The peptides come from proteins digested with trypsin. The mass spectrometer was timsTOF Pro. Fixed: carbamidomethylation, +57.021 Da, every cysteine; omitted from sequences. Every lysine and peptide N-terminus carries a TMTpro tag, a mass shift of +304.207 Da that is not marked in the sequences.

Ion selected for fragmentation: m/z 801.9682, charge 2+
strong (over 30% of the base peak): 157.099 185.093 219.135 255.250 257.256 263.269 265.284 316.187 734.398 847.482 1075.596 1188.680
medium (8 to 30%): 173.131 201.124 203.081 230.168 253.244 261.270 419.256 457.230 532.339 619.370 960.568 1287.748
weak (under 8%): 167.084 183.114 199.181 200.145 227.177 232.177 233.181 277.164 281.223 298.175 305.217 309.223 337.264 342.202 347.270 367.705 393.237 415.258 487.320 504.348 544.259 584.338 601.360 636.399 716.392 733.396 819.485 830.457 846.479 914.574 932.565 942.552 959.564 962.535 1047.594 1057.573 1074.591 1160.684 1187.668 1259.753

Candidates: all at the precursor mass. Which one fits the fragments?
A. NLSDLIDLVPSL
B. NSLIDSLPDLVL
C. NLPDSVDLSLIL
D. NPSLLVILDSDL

NLSDLIDLVPSL (A).

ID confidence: firm
Interpreted peaks:
mz,ion
157.099,int PS-CO
185.093,int PS
199.181,int LI-CO
201.124,y2-H2O
219.135,y2
227.177,int LI
298.175,y3-H2O
305.217,whole tag
316.187,y3
342.202,int DLI
415.258,y4
419.256,b1
457.230,int DLID
504.348,a2
532.339,b2
601.360,b3-H2O
619.370,b3
716.392,b4-H2O
734.398,b4
819.485,a5
830.457,b5-NH3
847.482,b5
942.552,b6-H2O
960.568,b6
1047.594,a7
1057.573,b7-H2O
1075.596,b7
1160.684,a8
1188.680,b8
1259.753,a9
1287.748,b9